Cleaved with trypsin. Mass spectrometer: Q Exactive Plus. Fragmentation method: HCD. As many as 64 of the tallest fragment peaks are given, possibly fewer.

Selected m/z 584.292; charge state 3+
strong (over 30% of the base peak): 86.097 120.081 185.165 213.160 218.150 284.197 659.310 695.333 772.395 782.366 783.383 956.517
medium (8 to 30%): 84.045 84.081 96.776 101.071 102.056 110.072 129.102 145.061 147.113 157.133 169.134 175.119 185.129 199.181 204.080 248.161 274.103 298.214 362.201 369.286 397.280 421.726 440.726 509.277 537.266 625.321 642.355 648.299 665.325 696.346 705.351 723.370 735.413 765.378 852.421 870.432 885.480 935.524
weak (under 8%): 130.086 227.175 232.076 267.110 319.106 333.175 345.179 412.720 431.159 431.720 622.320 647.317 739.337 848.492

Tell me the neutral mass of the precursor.
Applying (m/z − 1.00728) × 3 yields 1749.854 Da.

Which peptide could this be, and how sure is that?
* LLEHETFVSGEFNTK (99%)

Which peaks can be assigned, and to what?
86.097 (immonium L/I) | 120.081 (immonium F) | 782.366 (y7+) | 695.333 (y6+) | 199.181 (a2+) | 84.045 (immonium E-H2O) | 110.072 (immonium H) | 509.277 (y4+) | 870.432 (b7+) | 129.102 (y1-H2O+) | 147.113 (y1+) | 362.201 (y3+) | 84.081 (immonium K-NH3) | 705.351 (b6-H2O+) | 852.421 (b7-H2O+) | 723.370 (b6+) | 102.056 (immonium E) | 274.103 (int SGE) | 248.161 (y2+) | 130.086 (y1-NH3+) | 622.320 (b5+) | 227.175 (b2+) | 345.179 (y3-NH3+)
Likely also present: VLAIIPSNGER, 2+, precursor 584.84. Ions: 175.119 (y1+) | 213.160 (b2+) | 284.197 (b3+) | 397.280 (b4+) | 659.310 (y6+) | 772.395 (y7+) | 885.480 (y8+) | 956.517 (y9+)